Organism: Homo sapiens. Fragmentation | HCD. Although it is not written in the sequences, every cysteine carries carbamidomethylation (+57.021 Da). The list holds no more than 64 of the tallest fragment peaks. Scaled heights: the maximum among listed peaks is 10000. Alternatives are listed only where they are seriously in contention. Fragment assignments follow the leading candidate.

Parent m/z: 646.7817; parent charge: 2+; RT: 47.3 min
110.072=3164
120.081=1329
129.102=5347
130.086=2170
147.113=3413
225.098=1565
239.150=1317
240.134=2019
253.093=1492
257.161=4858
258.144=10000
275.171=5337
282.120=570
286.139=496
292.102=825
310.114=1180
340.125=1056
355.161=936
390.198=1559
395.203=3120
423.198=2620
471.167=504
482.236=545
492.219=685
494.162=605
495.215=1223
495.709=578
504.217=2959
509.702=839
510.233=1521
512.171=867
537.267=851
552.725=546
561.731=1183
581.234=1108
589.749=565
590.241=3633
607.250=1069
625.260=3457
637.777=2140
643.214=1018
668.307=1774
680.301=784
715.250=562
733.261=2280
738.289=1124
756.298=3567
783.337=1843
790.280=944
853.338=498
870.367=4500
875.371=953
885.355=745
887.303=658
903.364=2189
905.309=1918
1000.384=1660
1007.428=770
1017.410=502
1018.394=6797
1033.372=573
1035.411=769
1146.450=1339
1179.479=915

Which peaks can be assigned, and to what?
110.072 = imm. H, 120.081 = imm. F, 129.102 = y1-18, 130.086 = y1-17, 147.113 = y1, 225.098 = internal HS, 253.093 = internal DH, 257.161 = y2-18, 258.144 = a3, 275.171 = y2, 286.139 = b3, 310.114 = internal GDH, 340.125 = internal DHS, 390.198 = y3, 395.203 = a4, 423.198 = b4, 471.167 = internal HSDM, 482.236 = a5, 492.219 = b5-18, 495.215 = y8-18(2+), 495.709 = y8-17(2+), 504.217 = y8(2+), 509.702 = b9(2+), 510.233 = b5, 537.267 = y4, 552.725 = y9-18(2+), 561.731 = y9(2+), 581.234 = y10-18(2+), 590.241 = y10(2+), 607.250 = b6-18, 625.260 = b6, 637.777 = prec-18(2+), 668.307 = y5, 738.289 = b7-18, 756.298 = b7, 783.337 = y6, 853.338 = y7-17, 870.367 = y7, 875.371 = a8, 885.355 = b8-18, 903.364 = b8, 1000.384 = b9-18, 1007.428 = y8, 1018.394 = b9, 1146.450 = b10, 1179.479 = y10

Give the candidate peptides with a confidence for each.
IGDHSDMFN(deam)QK
P(correct): 99%
Runners-up: none

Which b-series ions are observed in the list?
b3, b4, b5, b6, b7, b8, b9 and b10.